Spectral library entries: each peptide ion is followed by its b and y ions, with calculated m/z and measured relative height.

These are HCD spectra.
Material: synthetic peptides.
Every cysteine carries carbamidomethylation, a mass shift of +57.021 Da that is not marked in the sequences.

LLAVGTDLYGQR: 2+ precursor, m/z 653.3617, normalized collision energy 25
175.119	3 = y1
227.175	62 = b2
298.213	68 = b3
303.178	1 = y2
360.199	12 = y3
376.190	1 = y6 2+
397.281	14 = b4
426.714	1 = y7 2+
454.302	3 = b5
455.225	2 = y8 2+
504.759	8 = y9 2+
523.262	12 = y4
540.278	18 = y10 2+
555.350	1 = b6
596.820	5 = y11 2+
636.346	9 = y5
670.377	2 = b7
751.373	12 = y6
783.461	1 = b8
852.421	16 = y7
909.442	100 = y8
946.524	1 = b9
1003.546	1 = b10
1008.511	35 = y9
1079.548	54 = y10
1131.604	1 = b11
1192.632	2 = y11

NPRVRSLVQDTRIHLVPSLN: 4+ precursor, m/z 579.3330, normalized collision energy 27
133.061	16 = y1
246.145	2 = y2
312.190	1 = b5 2+
430.230	7 = y4
461.783	1 = b8 2+
558.317	6 = b14 3+
575.341	28 = y10 2+
583.325	19 = b10 2+
596.011	13 = b15 3+
623.374	3 = b5
629.034	100 = b16 3+
632.854	15 = y11 2+
633.849	7 = b11 2+
661.385	1 = b17 3+
690.396	56 = b18 3+
728.090	47 = b19 3+

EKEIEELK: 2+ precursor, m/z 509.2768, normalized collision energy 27
147.113	5 = y1
258.145	1 = b2
260.197	11 = y2
379.682	1 = b6 2+
380.708	1 = y6 2+
387.187	2 = b3
389.239	3 = y3
444.755	7 = y7 2+
500.271	100 = b4
518.282	6 = y4
629.314	1 = b5
631.366	5 = y5
758.357	1 = b6
760.409	11 = y6
871.441	1 = b7
888.504	1 = y7

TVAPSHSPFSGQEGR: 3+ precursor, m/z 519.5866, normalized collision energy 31
175.119	3 = y1
201.123	41 = b2
232.140	7 = y2
245.124	1 = y4 2+
272.160	5 = b3
361.183	3 = y3
439.212	3 = y8 2+
482.728	1 = y9 2+
489.242	3 = y4
546.263	8 = y5
551.257	15 = y10 2+
594.773	6 = y11 2+
633.295	15 = y6
643.300	34 = y12 2+
678.818	100 = y13 2+
728.352	2 = y14 2+
780.363	5 = y7
877.416	55 = y8
924.457	1 = b9
964.448	27 = y9
1101.507	3 = y10
1188.539	6 = y11

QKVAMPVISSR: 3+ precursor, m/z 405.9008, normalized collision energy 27
175.119	7 = y1
231.637	3 = y4 2+
262.151	3 = y2
279.657	2 = b5 2+
328.183	9 = b6 2+
329.698	18 = y6 2+
349.183	44 = y3
377.718	1 = b7 2+
427.266	1 = b4
462.267	100 = y4
558.307	10 = b5
561.336	21 = y5
655.360	1 = b6
658.388	26 = y6
754.428	5 = b7
860.466	1 = y8
959.534	1 = y9